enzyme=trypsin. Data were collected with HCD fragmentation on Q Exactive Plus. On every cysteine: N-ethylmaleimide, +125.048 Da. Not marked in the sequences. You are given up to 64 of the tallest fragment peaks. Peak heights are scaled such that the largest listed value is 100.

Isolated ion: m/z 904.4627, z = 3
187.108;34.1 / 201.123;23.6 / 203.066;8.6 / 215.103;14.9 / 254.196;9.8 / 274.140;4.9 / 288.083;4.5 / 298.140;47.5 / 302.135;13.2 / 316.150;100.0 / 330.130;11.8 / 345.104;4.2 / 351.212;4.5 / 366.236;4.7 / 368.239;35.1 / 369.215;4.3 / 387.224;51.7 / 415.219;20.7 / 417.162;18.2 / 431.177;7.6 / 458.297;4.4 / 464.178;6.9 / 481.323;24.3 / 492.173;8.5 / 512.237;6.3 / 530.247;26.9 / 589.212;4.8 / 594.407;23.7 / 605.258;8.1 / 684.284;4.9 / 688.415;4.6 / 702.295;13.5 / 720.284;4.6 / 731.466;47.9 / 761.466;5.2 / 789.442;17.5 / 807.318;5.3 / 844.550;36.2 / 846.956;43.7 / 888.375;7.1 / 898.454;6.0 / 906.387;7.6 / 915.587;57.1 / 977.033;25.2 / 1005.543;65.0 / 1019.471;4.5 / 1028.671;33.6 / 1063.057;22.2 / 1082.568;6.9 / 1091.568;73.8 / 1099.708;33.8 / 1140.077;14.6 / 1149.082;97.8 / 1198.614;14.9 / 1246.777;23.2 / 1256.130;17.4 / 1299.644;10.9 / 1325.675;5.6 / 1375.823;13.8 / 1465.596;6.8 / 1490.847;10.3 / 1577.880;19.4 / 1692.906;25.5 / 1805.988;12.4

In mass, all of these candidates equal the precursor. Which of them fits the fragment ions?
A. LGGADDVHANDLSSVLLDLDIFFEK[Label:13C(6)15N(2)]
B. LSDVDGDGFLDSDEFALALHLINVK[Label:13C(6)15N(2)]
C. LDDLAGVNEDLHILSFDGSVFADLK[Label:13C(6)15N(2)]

Selected: B, LSDVDGDGFLDSDEFALALHLINVK[Label:13C(6)15N(2)]. The b and y ion matches total 1 for A, 36 for B and 1 for C.

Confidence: 0.99
Annotated peaks: [(187.108, "int. DV-28"), (201.123, "b2"), (203.066, "int. SD"), (215.103, "int. DV"), (254.196, "y2"), (288.083, "int. DGD"), (298.140, "b3-18"), (302.135, "int. SDV"), (316.150, "b3"), (330.130, "int. DVD"), (345.104, "int. DGDG"), (351.212, "y3-17"), (366.236, "y6^2"), (368.239, "y3"), (387.224, "a4"), (415.219, "b4"), (417.162, "int. SDVD"), (431.177, "int. LDSD"), (458.297, "y8^2"), (481.323, "y4"), (512.237, "b5-18"), (530.247, "b5"), (594.407, "y5"), (684.284, "b7-18"), (688.415, "y12^2"), (702.295, "b7"), (731.466, "y6"), (789.442, "y14^2"), (844.550, "y7"), (846.956, "y15^2"), (888.375, "b9-18"), (898.454, "parent-18^3"), (906.387, "b9"), (915.587, "y8"), (977.033, "y17^2"), (1005.543, "y18^2"), (1019.471, "b10"), (1028.671, "y9"), (1063.057, "y19^2"), (1082.568, "y20-18^2"), (1091.568, "y20^2"), (1099.708, "y10"), (1140.077, "y21-18^2"), (1149.082, "y21^2"), (1198.614, "y22^2"), (1246.777, "y11"), (1256.130, "y23^2"), (1299.644, "y24^2"), (1375.823, "y12"), (1465.596, "b14"), (1490.847, "y13"), (1577.880, "y14"), (1692.906, "y15"), (1805.988, "y16")]